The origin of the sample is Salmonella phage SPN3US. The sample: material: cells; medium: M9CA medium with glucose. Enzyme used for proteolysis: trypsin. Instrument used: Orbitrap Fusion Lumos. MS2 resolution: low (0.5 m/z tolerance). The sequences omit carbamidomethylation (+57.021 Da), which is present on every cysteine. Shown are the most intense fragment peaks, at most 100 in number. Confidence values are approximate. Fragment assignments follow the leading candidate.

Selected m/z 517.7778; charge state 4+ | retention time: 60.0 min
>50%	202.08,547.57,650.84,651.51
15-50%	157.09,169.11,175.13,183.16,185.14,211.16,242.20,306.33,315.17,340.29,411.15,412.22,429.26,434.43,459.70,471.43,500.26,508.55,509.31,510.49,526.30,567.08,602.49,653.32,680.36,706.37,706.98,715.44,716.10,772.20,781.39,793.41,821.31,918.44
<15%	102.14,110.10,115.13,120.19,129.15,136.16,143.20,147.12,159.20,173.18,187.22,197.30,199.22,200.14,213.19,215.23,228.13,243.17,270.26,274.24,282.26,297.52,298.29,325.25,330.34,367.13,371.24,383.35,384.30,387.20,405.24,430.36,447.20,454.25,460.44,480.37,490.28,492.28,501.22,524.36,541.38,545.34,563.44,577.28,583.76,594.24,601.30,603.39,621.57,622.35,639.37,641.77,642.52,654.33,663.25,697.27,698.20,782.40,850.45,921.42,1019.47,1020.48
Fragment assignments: 175.13 y1 +R, 274.24 y2 +V, 524.36 y4 +LH, 653.32 y5 +E, 781.39 y6 +Q, 918.44 y7 +H, 1019.47 y8 +T, 567.08 y9(2+) +L, 602.49 y10(2+) +A, 650.84 y11(2+) +P, 434.43 y11(3+), 715.44 y12(2+) +E, 547.57 y14(3+) +PI, 202.08 b2 +SN, 315.17 b3 +L, 429.26 b4 +N, 526.30 b5 +P, 639.37 b6 +I, 157.09 y1-H2O, 706.37 y12-H2O(2+), 622.35 b6-NH3, 411.15 y3 or b4-H2O, 110.10 imm(H), 430.36 b4 13C, 782.40 y6 13C, 1020.48 y8 13C
Best match: SNLNPIEPALTHQELHVR
Match probability: 0.99
Modifications: none; Formula: C90H146N28O28; Theoretical neutral mass: 2067.0861 Da; Intensity explained: 39%; Cleavages seen: 15 of 17; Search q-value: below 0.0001